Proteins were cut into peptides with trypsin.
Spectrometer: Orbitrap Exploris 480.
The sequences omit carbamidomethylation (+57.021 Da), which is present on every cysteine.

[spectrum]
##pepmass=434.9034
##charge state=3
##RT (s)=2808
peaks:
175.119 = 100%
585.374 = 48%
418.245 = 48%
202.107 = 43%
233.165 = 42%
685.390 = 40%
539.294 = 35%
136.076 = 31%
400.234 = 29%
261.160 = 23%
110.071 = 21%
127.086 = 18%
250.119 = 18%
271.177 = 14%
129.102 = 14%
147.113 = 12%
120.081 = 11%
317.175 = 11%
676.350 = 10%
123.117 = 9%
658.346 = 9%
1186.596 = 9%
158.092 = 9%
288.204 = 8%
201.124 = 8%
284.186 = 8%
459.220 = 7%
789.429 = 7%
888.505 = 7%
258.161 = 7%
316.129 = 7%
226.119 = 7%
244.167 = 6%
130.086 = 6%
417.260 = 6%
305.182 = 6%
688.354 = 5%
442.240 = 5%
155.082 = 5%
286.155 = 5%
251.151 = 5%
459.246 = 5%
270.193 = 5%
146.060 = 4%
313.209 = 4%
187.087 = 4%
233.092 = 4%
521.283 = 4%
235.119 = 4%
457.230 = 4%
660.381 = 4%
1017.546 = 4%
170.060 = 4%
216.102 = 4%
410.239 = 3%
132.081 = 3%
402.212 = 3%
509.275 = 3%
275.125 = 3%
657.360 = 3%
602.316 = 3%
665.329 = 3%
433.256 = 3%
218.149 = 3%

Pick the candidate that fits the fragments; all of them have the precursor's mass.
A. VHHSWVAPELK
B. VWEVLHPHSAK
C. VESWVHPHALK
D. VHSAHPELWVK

The answer is B, VWEVLHPHSAK. Matching b and y ions: 2 for A, 12 for B, 2 for C and 2 for D.

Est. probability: 99%
Fragment matches: 147.113 (y1), 218.149 (y2), 305.182 (y3), 442.240 (y4), 539.294 (y5), 676.350 (y6), 789.429 (y7), 888.505 (y8), 1017.546 (y9), 509.275 (y9^2+), 602.316 (y10^2+), 286.155 (b2), 129.102 (y1-H2O), 130.086 (y1-NH3), 201.124 (y2-NH3), 521.283 (y5-H2O), 658.346 (y6-H2O), 1186.596 (y10-NH3), 258.161 (a2), 110.071 (imm H)